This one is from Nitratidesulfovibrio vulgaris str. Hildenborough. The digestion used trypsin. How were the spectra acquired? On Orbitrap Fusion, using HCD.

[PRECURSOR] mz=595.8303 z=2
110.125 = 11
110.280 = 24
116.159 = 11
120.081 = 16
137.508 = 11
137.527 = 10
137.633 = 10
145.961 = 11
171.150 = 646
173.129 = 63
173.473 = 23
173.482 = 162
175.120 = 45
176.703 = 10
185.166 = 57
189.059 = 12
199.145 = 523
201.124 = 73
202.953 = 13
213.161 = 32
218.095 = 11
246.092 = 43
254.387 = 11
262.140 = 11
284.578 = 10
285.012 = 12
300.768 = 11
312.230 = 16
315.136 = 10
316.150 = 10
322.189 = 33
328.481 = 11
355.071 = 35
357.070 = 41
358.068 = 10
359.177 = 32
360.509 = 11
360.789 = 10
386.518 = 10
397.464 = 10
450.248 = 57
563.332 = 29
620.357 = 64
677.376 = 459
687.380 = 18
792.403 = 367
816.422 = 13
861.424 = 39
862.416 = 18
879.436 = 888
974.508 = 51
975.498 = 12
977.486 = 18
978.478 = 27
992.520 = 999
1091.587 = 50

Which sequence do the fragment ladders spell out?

Precursor m/z 595.8303 at 2+ works out to 1189.646 Da neutral mass.

The y series is read from the C-terminus and starts from water plus a proton (19.018):
y1 175.120: +156.102 = R
y2 322.189: +147.069 = F
y3 450.248: +128.059 = Q
y4 563.332: +113.084 = L/I
y5 620.357: +57.025 = G
y6 677.376: +57.019 = G
y7 792.403: +115.027 = D
y8 879.436: +87.033 = S
y9 992.520: +113.084 = L/I
y10 1091.587: +99.067 = V
From the last y ion to the whole peptide (MH+): 99.07 = V

The b-ion series, read from the N-terminus, with a start of 1.007 (one proton):
b2 199.145: +198.138 = a gap consistent with V + V
b3 312.230: +113.085 = L/I

The peptide that matches is VVLSDGGLQFR, with a calculated mass of 1189.646 Da. The masses do not tell L from I, so that choice is not read from the ladders.

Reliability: 99%
Fragment matches: 120.081: imm. F | 171.150: a2+ | 173.129: internal LS-CO | 175.120: y1+ | 185.166: internal VL-CO | 199.145: b2+ | 201.124: internal LS | 213.161: internal VL | 312.230: b3+ | 316.150: internal LSD | 322.189: y2+ | 450.248: y3+ | 563.332: y4+ | 620.357: y5+ | 677.376: y6+ | 792.403: y7+ | 861.424: y8-H2O+ | 862.416: y8-NH3+ | 879.436: y8+ | 974.508: y9-H2O+ | 975.498: y9-NH3+ | 992.520: y9+ | 1091.587: y10+